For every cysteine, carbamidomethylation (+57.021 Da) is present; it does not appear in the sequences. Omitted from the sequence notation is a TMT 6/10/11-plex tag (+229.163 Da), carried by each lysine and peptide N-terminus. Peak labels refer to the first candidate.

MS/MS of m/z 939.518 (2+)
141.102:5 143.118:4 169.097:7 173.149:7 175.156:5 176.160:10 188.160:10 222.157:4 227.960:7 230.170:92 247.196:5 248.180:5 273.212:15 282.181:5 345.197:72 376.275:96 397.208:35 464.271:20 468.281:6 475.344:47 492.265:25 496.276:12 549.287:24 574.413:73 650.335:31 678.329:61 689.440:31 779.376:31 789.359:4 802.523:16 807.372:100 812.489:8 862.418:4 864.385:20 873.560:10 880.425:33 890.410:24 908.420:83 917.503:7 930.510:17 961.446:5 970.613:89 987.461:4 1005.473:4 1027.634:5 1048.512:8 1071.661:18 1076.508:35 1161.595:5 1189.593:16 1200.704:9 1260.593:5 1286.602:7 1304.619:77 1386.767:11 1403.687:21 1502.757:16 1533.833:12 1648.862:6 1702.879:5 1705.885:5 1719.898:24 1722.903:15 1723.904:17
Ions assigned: y1 +K at 376.275 | y2 +V at 475.344 | y3 +V at 574.413 | y4 +D at 689.440 | y5 +L at 802.523 | y6 +A at 873.560 | y7 +P at 970.613 | y8 +T at 1071.661 | y9 +E at 1200.704 | y11 +GE at 1386.767 | y12 +F at 1533.833 | b1 +D at 345.197 | b2 +F at 492.265 | b3 +G at 549.287 | b4 +E at 678.329 | b5 +E at 807.372 | b6 +T at 908.420 | b7 +P at 1005.473 | b8 +A at 1076.508 | b9 +L at 1189.593 | b10 +D at 1304.619 | b11 +V at 1403.687 | b12 +V at 1502.757 | b5-18 at 789.359 | b6-18 at 890.410 | b7-18 at 987.461 | b10-18 at 1286.602 | a2 at 464.271 | a4 at 650.335 | a5 at 779.376 | a6 at 880.425 | a8 at 1048.512 | a9 at 1161.595 | p-18(2+) at 930.510 | PA-28 internal at 141.102 | PA internal at 169.097 | PAL internal at 282.181 | PALD internal at 397.208 | PALDV internal at 496.276 | whole tag at 230.170
Suggested sequence: DFGEETPALDVVK, 99%
Mods: only the fixed ones
Theoretical neutral mass: 1877.0188 Da
Explained intensity: 86%
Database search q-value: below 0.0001
Order not shown by the fragments: none

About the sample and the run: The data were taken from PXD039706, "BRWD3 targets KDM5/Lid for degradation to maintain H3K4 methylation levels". Taxon: Drosophila melanogaster. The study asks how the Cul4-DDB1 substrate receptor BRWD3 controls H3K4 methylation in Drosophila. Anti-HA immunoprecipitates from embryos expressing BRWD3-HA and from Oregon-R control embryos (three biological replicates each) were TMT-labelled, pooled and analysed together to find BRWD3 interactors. Experimental condition: material: embryos; time: 18-24 h after egg laying; extract: anti-HA immunoprecipitation; mixed conditions: BRWD3-HA IP and Oregon-R control IP, 3 replicates each. Proteins were proteolysed with trypsin. Fragmentation was carried out by HCD, with Orbitrap Fusion as the instrument.